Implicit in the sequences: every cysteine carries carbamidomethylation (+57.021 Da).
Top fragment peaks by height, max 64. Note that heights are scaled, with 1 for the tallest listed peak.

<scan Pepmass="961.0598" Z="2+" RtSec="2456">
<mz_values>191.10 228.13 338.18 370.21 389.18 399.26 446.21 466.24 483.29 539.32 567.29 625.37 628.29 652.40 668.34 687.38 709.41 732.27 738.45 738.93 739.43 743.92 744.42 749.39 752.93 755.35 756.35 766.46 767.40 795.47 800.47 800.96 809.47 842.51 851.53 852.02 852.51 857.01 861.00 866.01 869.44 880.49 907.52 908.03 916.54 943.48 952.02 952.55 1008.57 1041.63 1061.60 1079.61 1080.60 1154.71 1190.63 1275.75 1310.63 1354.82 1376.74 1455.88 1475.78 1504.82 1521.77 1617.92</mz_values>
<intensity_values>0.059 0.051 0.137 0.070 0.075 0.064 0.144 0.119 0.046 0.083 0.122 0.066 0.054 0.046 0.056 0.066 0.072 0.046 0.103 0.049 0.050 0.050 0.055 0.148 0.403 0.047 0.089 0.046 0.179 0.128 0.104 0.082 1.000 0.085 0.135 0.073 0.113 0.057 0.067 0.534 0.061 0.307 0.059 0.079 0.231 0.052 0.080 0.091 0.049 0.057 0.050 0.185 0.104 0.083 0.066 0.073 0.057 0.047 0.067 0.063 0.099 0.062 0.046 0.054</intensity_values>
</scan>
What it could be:
* SLHQTTVIKAPVTGALITA (confidence 99%)
Mods: none
Explained intensity: 69%
Bonds covered: 14 of 18
Observed mass: 1920.105 Da
Fragment assignments:
ion	m/z
y_2	191.10
y_9	842.51
y_11	1041.63
y_12	1154.71
y_14	1354.82
y_15	1455.88
y_17++	861.00
b_3	338.18
b_4	466.24
b_5	567.29
b_6	668.34
b_7	767.40
b_8	880.49
b_9	1008.57
b_10	1079.61
b_12	1275.75
b_15	1504.82
b_15++	752.93
b_16	1617.92
b_16++	809.47
b_17++	866.01
b_18++	916.54
y_4-H2O	399.26
b_7-H2O	749.39
b_10-H2O	1061.60
b_15-H2O++	743.92
b_15-NH3++	744.42
b_16-H2O++	800.47
b_16-NH3++	800.96
b_17-H2O++	857.01
b_18-H2O++	907.52
b_18-NH3++	908.03
precursor-NH3++	952.55
internal PVTGAL	539.32

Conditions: The sample: run type: standard. Precursor fragmentation: HCD. These are synthetic peptides, not a digest.